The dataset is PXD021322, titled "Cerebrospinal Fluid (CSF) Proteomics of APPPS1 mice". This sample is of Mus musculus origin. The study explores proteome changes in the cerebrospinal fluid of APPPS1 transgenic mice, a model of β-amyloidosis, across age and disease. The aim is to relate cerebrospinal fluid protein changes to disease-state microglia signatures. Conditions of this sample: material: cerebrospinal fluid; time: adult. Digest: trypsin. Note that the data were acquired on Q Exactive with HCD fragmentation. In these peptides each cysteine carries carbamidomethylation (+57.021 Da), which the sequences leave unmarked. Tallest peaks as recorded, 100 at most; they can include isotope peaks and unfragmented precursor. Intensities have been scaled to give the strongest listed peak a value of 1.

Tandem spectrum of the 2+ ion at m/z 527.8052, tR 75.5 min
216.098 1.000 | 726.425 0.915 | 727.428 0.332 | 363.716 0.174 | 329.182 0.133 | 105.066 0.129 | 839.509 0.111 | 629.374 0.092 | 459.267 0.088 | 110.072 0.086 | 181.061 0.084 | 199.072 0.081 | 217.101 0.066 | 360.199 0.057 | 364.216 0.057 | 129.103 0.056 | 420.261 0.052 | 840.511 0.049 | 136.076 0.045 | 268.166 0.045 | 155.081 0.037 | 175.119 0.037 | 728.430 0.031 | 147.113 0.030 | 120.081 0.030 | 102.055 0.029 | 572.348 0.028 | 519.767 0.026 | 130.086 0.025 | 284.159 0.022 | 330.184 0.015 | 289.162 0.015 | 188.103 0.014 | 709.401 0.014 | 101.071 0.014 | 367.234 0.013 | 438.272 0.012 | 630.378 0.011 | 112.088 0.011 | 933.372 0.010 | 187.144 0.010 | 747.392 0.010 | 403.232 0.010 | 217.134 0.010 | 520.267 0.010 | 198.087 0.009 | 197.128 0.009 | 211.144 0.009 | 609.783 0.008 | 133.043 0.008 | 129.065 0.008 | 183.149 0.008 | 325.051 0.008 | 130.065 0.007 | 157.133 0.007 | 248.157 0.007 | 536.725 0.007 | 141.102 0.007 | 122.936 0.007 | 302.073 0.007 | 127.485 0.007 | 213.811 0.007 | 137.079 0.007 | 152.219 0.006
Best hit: SQLPGIVAGGR
Probability correct: 99%
Alternatives: none found
PTMs: none
Molecular formula: C45H79N15O14
Calculated monoisotopic mass: 1053.5931 Da
Matched intensity: 83%
Cleavages seen: 8 of 10
Protein: Antithrombin-III (Serpinc1, P32261)
Residues: 382-392
Observed mass: 1053.596 Da
What each peak is: 216.10 b2 | 726.43 y8 | 727.43 y8 isotope | 363.72 y8^2 | 329.18 b3 | 839.51 y9 | 629.37 y7 | 459.27 y5 | 199.07 b2-NH3 | 217.10 b2 isotope | 360.20 y4 | 364.22 y8^2 isotope | 420.26 y9^2 | 840.51 y9 isotope | 268.17 int(LPG) | 155.08 int(PG) | 175.12 y1 | 728.43 y8 2nd isotope | 572.35 y6 | 330.18 b3 isotope | 289.16 y3 | 188.10 a2 | 709.40 y8-NH3 | 101.07 imm. Q | 367.23 int(PGIV) | 438.27 int(PGIVA) | 630.38 y7 isotope | 112.09 imm. R-NH3 | 198.09 b2-H2O | 211.14 int(LP) | 129.07 int(AG) | 183.15 int(LP-CO)